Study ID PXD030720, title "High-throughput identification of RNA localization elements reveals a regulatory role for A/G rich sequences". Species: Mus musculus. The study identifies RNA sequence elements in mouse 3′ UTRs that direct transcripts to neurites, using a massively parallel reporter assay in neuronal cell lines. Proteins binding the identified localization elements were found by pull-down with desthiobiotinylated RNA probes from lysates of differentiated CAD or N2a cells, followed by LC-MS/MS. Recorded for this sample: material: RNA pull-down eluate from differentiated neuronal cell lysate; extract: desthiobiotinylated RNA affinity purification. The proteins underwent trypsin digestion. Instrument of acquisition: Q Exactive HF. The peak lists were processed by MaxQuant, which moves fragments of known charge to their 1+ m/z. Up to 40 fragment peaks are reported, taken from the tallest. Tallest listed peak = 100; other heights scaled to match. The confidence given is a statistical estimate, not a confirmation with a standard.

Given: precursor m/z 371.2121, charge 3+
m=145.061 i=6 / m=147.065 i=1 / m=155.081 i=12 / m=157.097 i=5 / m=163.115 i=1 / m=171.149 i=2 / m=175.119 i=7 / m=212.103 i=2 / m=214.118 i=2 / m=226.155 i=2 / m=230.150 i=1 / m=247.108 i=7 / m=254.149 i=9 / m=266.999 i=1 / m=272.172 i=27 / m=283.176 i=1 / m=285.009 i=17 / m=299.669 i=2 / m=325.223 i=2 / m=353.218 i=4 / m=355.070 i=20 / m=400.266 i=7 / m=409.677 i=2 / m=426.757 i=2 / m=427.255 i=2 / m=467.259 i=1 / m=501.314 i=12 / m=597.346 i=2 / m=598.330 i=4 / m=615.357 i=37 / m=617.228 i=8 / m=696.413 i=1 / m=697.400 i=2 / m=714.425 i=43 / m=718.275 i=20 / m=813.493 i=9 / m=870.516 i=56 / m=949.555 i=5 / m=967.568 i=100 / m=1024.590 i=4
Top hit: SGPGVVNTKPR
Confidence in the match: very strong
Modified residues: none
Precursor mass error: -0.1 ppm
Share of listed intensity explained: 81%
Bonds covered: 10 of 10
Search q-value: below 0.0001
Protein: Microtubule-associated protein 1S (Map1s, Q8C052)
Precursor neutral mass: 1110.614 Da
Ions assigned:
145.06: b2
155.08: int(GP)
157.10: int(GV)
175.12: y1
212.10: int(GPG)
214.12: a3
226.16: int(KP)
230.15: int(TK)
254.15: int(PGV)
272.17: y2
299.67: y5-NH3++
353.22: int(PGVV)
400.27: y3
426.76: y8-H2O++
467.26: int(PGVVN)
501.31: y4
597.35: y5-H2O
598.33: y5-NH3
615.36: y5
696.41: y6-H2O
697.40: y6-NH3
714.43: y6
813.49: y7
870.52: y8
949.56: y9-H2O
967.57: y9
1024.59: y10